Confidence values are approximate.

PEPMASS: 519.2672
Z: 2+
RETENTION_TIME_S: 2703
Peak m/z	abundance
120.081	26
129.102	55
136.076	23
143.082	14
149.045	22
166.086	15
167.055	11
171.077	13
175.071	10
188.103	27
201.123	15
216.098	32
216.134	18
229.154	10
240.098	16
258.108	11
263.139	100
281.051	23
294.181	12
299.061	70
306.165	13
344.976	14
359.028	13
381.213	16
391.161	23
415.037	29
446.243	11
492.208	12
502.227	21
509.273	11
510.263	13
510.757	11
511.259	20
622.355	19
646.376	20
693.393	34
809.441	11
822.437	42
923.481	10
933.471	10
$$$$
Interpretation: NTEALQSKF [near certain]
Chemical formula: C45H72N12O16
Calculated mass: 1036.5189 Da
Precursor mass error: +0.9 ppm
Explained intensity: 30%
Peak assignments: 120.081 [F immonium]; 166.086 [y1]; 188.103 [a2]; 216.098 [b2]; 294.181 [y2]; 381.213 [y3]; 509.273 [y4]; 510.263 [parent-H2O²⁺]; 510.757 [parent-NH3²⁺]; 622.355 [y5]; 693.393 [y6]; 822.437 [y7]; 923.481 [y8]

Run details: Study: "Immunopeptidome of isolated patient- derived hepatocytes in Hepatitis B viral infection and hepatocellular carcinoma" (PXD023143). This sample is of Homo sapiens origin. Conditions of this sample: extract: HLA-I bound peptides (immunoprecipitation). Note that the peptides were measured with no protease digestion. The measurements used Orbitrap Fusion Lumos as the mass spectrometer and HCD for fragmentation.